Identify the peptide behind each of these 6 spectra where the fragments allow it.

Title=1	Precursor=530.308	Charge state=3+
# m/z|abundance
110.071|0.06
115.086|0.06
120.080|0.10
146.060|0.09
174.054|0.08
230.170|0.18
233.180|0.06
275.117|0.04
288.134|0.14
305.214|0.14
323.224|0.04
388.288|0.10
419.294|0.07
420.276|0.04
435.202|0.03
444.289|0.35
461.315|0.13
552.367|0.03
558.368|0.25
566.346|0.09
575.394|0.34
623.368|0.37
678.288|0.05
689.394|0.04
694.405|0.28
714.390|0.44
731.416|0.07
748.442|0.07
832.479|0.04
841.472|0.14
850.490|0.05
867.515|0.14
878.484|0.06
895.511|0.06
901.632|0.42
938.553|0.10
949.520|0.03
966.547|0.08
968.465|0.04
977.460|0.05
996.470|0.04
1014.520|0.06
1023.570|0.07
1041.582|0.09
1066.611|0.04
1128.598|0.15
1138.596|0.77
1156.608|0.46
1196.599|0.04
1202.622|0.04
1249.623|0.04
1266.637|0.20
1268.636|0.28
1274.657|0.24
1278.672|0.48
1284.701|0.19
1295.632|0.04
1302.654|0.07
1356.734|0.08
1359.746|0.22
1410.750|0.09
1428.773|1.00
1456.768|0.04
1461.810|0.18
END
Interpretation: [TMTpro]-RPW[Trp->Kynurenin]FAGDK[TMTpro]
Match confidence: probable
Peak assignments:
- F immonium, 120.080
- whole tag, 305.214
- internal PW[Trp->Kynurenin]F, 435.202
- b1, 461.315
- b2, 558.368
- y2, 566.346
- y3, 623.368
- internal PW[Trp->Kynurenin]FAGD, 678.288
- y4, 694.405
- b3-NH3, 731.416
- b3, 748.442
- y5, 841.472
- a4, 867.515
- b4-NH3, 878.484
- b4, 895.511
- a5, 938.553
- b5-NH3, 949.520
- b5, 966.547
- y6-NH3, 1014.520
- b6, 1023.570
- y7, 1128.598
- b7, 1138.596

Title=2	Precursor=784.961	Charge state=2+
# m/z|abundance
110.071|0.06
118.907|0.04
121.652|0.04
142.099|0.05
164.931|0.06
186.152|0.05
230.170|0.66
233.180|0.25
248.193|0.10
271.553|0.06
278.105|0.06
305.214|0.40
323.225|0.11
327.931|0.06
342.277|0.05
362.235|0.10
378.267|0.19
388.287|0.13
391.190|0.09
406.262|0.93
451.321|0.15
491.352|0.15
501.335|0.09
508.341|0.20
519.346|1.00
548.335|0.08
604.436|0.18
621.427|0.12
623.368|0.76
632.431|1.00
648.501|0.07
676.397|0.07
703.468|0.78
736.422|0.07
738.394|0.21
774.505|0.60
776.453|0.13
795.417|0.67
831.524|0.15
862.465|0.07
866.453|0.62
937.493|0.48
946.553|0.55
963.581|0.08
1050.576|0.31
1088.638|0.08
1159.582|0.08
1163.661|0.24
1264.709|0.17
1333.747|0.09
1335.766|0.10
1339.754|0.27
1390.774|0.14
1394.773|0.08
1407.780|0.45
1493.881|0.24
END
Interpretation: [TMTpro]-TLLAAGDK[TMTpro]DG
Match confidence: secure
Peak assignments:
- whole tag, 305.214
- a1, 378.267
- b1, 406.262
- a2, 491.352
- b2-H2O, 501.335
- b2, 519.346
- internal DK[TMTpro], 548.335
- a3, 604.436
- y3, 623.368
- b3, 632.431
- internal AGDK[TMTpro], 676.397
- b4, 703.468
- y4, 738.394
- b5, 774.505
- p-NH3(2+), 776.453
- y5, 795.417
- b6, 831.524
- y6, 866.453
- y7, 937.493
- b7, 946.553
- y8, 1050.576
- y9, 1163.661
- b9, 1493.881

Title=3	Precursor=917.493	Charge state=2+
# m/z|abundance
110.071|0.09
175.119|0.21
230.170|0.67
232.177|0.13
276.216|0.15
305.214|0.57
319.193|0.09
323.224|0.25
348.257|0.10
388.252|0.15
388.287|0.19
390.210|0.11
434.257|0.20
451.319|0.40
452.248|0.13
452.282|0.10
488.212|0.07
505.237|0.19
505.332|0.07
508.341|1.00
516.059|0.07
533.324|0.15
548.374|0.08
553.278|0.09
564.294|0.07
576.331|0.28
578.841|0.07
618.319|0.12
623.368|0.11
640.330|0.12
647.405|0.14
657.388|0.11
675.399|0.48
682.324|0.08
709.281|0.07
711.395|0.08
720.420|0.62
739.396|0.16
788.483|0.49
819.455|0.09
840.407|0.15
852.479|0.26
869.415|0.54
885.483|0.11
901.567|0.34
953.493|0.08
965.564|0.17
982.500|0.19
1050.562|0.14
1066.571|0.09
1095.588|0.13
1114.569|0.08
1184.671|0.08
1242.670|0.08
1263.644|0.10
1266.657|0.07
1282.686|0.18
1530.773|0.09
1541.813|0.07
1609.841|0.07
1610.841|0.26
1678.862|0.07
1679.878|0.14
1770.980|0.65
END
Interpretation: [+304.2071]-M[+15.9949]TSVLIC[+45.9877]PDGK[+304.2071]
Match confidence: probable
Peak assignments:
- whole tag, 305.214
- y1, 451.319
- b1, 452.248
- y2, 508.341
- b3-CH4SO, 576.331
- y3, 623.368
- b3, 640.330
- b4-CH4SO, 675.399
- y4, 720.420
- b4, 739.396
- b5-CH4SO, 788.483
- b5, 852.479
- y5, 869.415
- b6-CH4SO, 901.567
- b6, 965.564
- y6, 982.500
- b7-CH4SO, 1050.562
- y7, 1095.588
- b7, 1114.569

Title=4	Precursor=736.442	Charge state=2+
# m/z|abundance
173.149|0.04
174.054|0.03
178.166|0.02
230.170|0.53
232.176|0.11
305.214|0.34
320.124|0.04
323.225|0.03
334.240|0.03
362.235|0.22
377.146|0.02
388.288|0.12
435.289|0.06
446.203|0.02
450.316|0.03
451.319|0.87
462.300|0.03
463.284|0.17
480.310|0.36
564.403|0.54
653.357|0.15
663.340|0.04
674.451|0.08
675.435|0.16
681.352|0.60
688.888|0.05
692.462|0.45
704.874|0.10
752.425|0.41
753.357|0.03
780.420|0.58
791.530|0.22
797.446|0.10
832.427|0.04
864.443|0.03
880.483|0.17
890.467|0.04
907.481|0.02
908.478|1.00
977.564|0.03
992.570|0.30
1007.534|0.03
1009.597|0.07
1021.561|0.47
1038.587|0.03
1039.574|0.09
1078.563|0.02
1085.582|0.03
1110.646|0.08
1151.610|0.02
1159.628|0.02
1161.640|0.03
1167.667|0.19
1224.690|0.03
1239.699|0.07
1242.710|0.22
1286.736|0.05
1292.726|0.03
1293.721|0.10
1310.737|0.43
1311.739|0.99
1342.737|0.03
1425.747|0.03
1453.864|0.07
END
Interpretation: [TMTpro]-GTW[Dioxidation]VQLK[TMTpro]
Match confidence: probable
Peak assignments:
- whole tag, 305.214
- internal TW[Dioxidation], 320.124
- a1, 334.240
- b1, 362.235
- a2, 435.289
- internal W[Dioxidation]VQ, 446.203
- y1, 451.319
- b2, 463.284
- y2, 564.403
- a3, 653.357
- b3-H2O, 663.340
- y3-H2O, 674.451
- y3-NH3, 675.435
- b3, 681.352
- y3, 692.462
- a4, 752.425
- b4, 780.420
- y4, 791.530
- a5, 880.483
- b5-H2O, 890.467
- b5, 908.478
- y5-NH3, 992.570
- y5, 1009.597
- b6, 1021.561
- y6, 1110.646

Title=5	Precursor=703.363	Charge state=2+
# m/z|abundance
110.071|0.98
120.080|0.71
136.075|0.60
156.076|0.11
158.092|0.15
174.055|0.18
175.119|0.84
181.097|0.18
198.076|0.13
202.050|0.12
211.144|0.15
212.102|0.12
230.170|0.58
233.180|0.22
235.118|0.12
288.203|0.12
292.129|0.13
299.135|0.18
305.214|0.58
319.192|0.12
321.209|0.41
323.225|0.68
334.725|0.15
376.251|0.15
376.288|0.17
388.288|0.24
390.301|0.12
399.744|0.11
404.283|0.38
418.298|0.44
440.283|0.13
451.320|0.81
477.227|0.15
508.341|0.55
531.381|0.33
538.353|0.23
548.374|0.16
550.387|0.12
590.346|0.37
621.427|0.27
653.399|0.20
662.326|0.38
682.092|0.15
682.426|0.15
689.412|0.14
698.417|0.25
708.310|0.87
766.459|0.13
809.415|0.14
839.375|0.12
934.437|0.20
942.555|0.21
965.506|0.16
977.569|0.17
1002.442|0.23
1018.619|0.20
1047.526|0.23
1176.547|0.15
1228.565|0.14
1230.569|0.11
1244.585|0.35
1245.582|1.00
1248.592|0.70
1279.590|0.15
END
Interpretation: [TMTpro]-VYNW[Dioxidation]FANR
Match confidence: outside chance
Peak assignments:
- F immonium, 120.080
- Y immonium, 136.075
- y1-NH3, 158.092
- y1, 175.119
- whole tag, 305.214
- a1, 376.288
- b1, 404.283
- a3, 653.399
- y5-NH3, 708.310
- y6, 839.375
- y7, 1002.442

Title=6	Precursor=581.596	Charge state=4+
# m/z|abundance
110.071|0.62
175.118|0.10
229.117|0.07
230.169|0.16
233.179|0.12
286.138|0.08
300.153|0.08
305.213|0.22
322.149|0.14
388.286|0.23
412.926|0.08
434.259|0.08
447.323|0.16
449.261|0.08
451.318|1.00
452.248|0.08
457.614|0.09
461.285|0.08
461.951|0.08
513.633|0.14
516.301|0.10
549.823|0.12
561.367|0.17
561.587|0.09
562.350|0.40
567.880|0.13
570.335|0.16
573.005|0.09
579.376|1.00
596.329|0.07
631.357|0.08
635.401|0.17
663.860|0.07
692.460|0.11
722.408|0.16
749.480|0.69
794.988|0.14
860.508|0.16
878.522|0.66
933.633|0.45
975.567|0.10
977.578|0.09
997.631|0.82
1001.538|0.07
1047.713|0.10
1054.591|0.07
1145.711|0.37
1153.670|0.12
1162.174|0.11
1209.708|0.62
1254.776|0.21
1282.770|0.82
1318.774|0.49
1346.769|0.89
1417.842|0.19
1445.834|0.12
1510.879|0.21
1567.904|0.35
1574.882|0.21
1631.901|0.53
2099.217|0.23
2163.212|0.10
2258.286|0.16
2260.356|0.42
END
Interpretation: [TMTpro]-M[Oxidation]IK[TMTpro]PDHVEGIQK[TMTpro]
Match confidence: secure
Peak assignments:
- H immonium, 110.071
- internal VE, 229.117
- internal VEG, 286.138
- internal EGI, 300.153
- whole tag, 305.213
- y1, 451.318
- b1, 452.248
- y2-H2O, 561.367
- y2-NH3, 562.350
- y2, 579.376
- y3, 692.460
- y4, 749.480
- y5-H2O, 860.508
- y5, 878.522
- b3-CH4SO, 933.633
- b3, 997.631
- b5-CH4SO, 1145.711
- p(2+), 1162.174
- b5, 1209.708
- b6-CH4SO, 1282.770
- a6, 1318.774
- b6, 1346.769
- a7, 1417.842
- b7, 1445.834
- b8-CH4SO, 1510.879
- b9-CH4SO, 1567.904
- b8, 1574.882
- b9, 1631.901

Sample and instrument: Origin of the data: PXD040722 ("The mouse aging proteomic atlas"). In terms of species, the sample is from Mus musculus. Digestion enzyme: trypsin. Measured on Orbitrap Fusion Lumos.